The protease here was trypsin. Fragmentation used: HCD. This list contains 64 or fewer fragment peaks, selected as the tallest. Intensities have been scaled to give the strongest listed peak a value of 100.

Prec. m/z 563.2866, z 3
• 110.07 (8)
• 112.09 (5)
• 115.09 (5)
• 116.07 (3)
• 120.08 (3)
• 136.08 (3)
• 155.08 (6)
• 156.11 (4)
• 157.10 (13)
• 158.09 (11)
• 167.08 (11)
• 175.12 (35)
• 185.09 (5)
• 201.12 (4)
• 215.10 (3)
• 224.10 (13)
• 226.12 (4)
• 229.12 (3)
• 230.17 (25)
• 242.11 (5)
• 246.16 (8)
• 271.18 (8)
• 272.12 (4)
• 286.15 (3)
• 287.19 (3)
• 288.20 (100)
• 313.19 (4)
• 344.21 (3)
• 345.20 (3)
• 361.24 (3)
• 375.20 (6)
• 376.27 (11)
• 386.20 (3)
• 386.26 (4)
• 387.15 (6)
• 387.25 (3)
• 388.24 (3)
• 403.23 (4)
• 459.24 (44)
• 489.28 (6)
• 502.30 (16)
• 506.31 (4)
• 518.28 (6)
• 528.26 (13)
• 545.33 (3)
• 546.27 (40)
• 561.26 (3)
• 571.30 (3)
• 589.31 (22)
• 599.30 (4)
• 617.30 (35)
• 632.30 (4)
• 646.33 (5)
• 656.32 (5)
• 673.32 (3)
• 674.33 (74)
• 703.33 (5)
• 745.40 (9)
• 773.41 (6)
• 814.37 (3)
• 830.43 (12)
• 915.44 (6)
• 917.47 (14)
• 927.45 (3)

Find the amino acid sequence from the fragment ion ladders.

In neutral form, the 3+ precursor at m/z 563.2866 has a mass of 1686.838 Da.

Beginning at water plus a proton (19.018), read the y ions from the C-terminus:
y1 175.12: +156.10 = R
y2 288.20: +113.08 = L/I
y3 403.23: +115.03 = D
y4 502.30: +99.07 = V
y ion 773.41: +271.11 = a gap that could be D + R
y ion 830.43: +57.02 = G
y ion 917.47: +87.04 = S
From the final y ion to the full peptide (MH+): 770.38 = a gap of unknown composition

The b series is read from the N-terminus and starts from a proton (1.007):
b1 287.19: +286.18 = G with the terminal +229.16
b2 344.21: +57.02 = G
b3 459.24: +115.03 = D
b4 546.27: +87.03 = S
b5 617.30: +71.03 = A
b6 674.33: +57.03 = G
b ion 915.44: +241.11 = a gap of unknown composition

The complement of y 917.47 lies 97.05 from b 674.33: P

Together the steps give (+229.16)-GGDSAGPSG[gap 271.11]VDLR, with each open stretch written as its mass. Any L could be I.

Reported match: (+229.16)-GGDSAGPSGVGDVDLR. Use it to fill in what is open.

Gap 271.11 -> VGD (271.117)
Its calculated mass is 1686.838 Da, and the precursor gives 1686.838.

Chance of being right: 99%
Fragment assignments:
imm(R-17)	112.09
int GP	155.08
int GV	157.10
y1-17	158.09
int PS-18	167.08
y1	175.12
int PS	185.09
int DL-28	201.12
int DV	215.10
int GPS-18	224.10
int AGP	226.12
int DL	229.12
intact tag	230.17
int GPS	242.11
y2-17	271.18
int VGD	272.12
b1	287.19
y2	288.20
b2	344.21
y3-17	386.20
int GDVD	387.15
y3	403.23
b3	459.24
y4	502.30
a4	518.28
b4-18	528.26
b4	546.27
a5	589.31
b5-18	599.30
b5	617.30
a6	646.33
b6-18	656.32
b6	674.33
y7	773.41
y8	830.43
b9	915.44
y9	917.47